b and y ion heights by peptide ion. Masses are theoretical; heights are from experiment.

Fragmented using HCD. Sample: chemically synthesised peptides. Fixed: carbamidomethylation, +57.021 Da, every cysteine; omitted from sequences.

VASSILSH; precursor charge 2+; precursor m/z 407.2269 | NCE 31
	156.08/8100 "y1"
	171.11/5000 "b2"
	235.14/200 "y4^2+"
	243.11/9999 "y2"
	258.14/200 "b3"
	356.19/4299 "y3"
	469.28/1400 "y4"
	556.31/1300 "y5"
	643.34/3899 "y6"
	714.38/2400 "y7"

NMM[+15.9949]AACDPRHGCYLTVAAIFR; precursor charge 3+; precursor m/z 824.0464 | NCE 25
	175.12/100 "y1"
	246.09/500 "b2"
	393.13/1100 "b3"
	464.16/700 "b4"
	506.31/100 "y4"
	535.20/500 "b5"
	577.35/300 "y5"
	600.74/100 "b10^2+"
	676.41/300 "y6"
	704.36/100 "y12^2+"
	709.27/100 "b12^2+"
	777.46/600 "y7"
	790.80/300 "b13^2+"
	810.26/600 "b7"
	830.94/9999 "y14^2+"
	847.34/400 "b14^2+"
	888.45/400 "y15^2+"
	890.55/300 "y8"
	897.86/200 "b15^2+"
	947.40/200 "b16^2+"
	968.47/1800 "y16^2+"
	1003.99/2700 "y17^2+"
	1039.51/3000 "y18^2+"
	1053.61/200 "y9"
	1113.02/800 "y19^2+"
	1213.64/100 "y10"
	1270.66/100 "y11"

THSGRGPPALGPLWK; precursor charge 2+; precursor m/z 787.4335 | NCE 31
	147.11/3530 "y1"
	239.11/5292 "b2"
	333.19/8822 "y2"
	516.27/6469 "b11^2+"
	539.27/1177 "b5"
	543.33/3530 "y4"
	564.80/4707 "b12^2+"
	600.35/4707 "y5"
	621.34/9999 "b13^2+"
	668.38/2353 "y13^2+"
	713.43/1765 "y6"
	714.38/3530 "b14^2+"
	736.91/588 "y14^2+"
	861.43/2942 "b9"
	974.52/7060 "b10"
	1031.54/8822 "b11"
	1241.67/6469 "b13"
	1335.75/2942 "y13"

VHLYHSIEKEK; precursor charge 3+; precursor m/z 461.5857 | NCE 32
	147.11/2700 "y1"
	237.13/9999 "b2"
	323.69/200 "y5^2+"
	325.67/2700 "b5^2+"
	350.22/3601 "b3"
	367.21/1300 "y6^2+"
	369.19/1500 "b6^2+"
	404.25/1899 "y3"
	425.73/100 "b7^2+"
	435.74/5400 "y7^2+"
	490.25/400 "b8^2+"
	513.28/1200 "b4"
	517.27/2300 "y8^2+"
	533.29/3798 "y4"
	554.30/200 "b9^2+"
	573.81/5200 "y9^2+"
	618.82/400 "b10^2+"
	642.34/3300 "y10^2+"
	646.38/2500 "y5"
	650.34/600 "b5"
	733.41/5800 "y6"
	737.37/300 "b6"
	850.46/100 "b7"
	870.47/1700 "y7"
	979.50/300 "b8"
	1033.53/1300 "y8"
	1146.62/200 "y9"

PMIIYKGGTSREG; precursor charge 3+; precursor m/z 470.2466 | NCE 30
	181.10/100 "y3^2+"
	229.10/3401 "b2"
	275.14/200 "y5^2+"
	342.18/2600 "b3"
	396.20/2300 "y8^2+"
	448.22/800 "y4"
	455.27/1000 "b4"
	477.74/3000 "y9^2+"
	534.28/3100 "y10^2+"
	549.26/500 "y5"
	590.82/5200 "y11^2+"
	606.28/1400 "y6"
	618.33/300 "b5"
	656.34/4499 "y12^2+"
	663.31/9999 "y7"
	791.40/2400 "y8"
	954.46/2600 "y9"
	1067.55/600 "y10"